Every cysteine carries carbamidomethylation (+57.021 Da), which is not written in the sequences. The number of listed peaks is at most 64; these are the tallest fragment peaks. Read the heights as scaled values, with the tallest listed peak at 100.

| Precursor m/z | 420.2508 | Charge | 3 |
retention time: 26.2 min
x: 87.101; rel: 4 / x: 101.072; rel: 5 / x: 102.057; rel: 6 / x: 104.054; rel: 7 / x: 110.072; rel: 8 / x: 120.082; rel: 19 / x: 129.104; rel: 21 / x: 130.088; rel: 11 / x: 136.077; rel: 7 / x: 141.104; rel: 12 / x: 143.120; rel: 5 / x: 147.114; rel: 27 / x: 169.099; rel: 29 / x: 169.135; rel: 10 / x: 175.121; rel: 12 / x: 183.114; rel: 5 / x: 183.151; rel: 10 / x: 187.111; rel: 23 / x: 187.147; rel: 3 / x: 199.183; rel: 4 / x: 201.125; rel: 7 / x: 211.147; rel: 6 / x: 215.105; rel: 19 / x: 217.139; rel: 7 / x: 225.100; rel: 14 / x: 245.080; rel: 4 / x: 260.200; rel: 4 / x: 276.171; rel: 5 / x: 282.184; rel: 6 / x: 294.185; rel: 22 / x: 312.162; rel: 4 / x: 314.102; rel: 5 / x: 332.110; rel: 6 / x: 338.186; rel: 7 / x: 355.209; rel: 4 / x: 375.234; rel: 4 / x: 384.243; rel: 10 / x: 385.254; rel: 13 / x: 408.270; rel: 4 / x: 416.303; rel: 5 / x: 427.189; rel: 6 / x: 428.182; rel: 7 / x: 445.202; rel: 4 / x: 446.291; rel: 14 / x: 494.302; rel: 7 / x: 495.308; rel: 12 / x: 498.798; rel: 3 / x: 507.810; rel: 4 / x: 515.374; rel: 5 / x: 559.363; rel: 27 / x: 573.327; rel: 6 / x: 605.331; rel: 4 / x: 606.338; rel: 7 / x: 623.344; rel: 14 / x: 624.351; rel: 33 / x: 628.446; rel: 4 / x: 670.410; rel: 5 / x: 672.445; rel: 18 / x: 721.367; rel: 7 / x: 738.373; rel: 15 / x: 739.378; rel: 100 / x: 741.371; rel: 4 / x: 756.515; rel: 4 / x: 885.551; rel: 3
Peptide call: IMEEQLVLKR
Confidence in the match: probable, 90%
Theoretical neutral mass: 1257.7115 Da | Error: +15.1 ppm | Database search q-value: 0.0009 | Residues whose order the peaks leave open: L8-K9
Identified fragments:
m/z 101.072: immonium Q
m/z 102.057: immonium E
m/z 104.054: immonium M
m/z 175.121: y1
m/z 217.139: a2
m/z 416.303: y3
m/z 498.798: y8-H2O++
m/z 507.810: y8++
m/z 515.374: y4
m/z 573.327: y9++
m/z 628.446: y5
m/z 756.515: y6
m/z 885.551: y7

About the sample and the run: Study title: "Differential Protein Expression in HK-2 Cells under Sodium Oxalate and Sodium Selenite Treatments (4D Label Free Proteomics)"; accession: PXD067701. The biological material was derived from Homo sapiens. Protease: trypsin. Note that the data were acquired on Q Exactive with HCD fragmentation.